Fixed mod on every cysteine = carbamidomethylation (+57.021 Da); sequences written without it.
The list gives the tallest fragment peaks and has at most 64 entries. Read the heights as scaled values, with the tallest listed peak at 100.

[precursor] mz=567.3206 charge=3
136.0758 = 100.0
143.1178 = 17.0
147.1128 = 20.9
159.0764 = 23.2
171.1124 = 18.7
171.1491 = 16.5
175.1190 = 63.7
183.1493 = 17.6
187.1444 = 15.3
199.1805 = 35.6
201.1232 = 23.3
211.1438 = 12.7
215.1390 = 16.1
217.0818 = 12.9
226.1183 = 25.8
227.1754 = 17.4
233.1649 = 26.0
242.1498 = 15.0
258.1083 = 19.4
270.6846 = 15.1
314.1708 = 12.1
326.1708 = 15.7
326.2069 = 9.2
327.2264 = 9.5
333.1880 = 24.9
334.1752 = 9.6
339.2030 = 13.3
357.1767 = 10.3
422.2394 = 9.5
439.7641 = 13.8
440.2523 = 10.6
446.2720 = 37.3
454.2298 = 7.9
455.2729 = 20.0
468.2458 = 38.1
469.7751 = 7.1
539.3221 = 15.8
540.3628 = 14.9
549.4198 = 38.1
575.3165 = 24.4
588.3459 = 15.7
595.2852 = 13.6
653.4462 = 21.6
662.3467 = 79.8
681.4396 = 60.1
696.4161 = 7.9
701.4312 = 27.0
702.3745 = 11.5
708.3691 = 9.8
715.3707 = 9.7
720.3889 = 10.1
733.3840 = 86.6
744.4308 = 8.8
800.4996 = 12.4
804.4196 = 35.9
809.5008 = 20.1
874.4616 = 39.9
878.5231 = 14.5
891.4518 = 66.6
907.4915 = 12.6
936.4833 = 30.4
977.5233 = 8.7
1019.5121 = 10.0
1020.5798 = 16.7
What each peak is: [(175.1190, "y1"), (333.1880, "y3"), (446.2720, "y4"), (575.3165, "y5"), (662.3467, "y6"), (733.3840, "y7"), (804.4196, "y8"), (891.4518, "y9"), (1019.5121, "y10"), (455.2729, "b4"), (681.4396, "b6"), (809.5008, "b7"), (715.3707, "y7-H2O"), (878.5231, "b8-H2O"), (439.7641, "b8-H2O++"), (440.2523, "b8-NH3++"), (653.4462, "a6"), (159.0764, "SA internal"), (199.1805, "LL-CO internal"), (217.0818, "SE internal"), (227.1754, "LL internal"), (242.1498, "LQ internal"), (314.1708, "ELA internal")]
Proposed sequence: IRNALLQSAASELASR (99%)
Calculated mass: 1698.9377 Da | Error: +1.3 ppm | Bonds covered: 10 of 15 | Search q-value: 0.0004

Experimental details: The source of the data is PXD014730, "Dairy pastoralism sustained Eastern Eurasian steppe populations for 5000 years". The sample: organism: Homo sapiens (ancient); material: dental calculus; extract: demineralized, SP3 protein extraction. Cleavage enzyme: trypsin. Spectra from Q Exactive.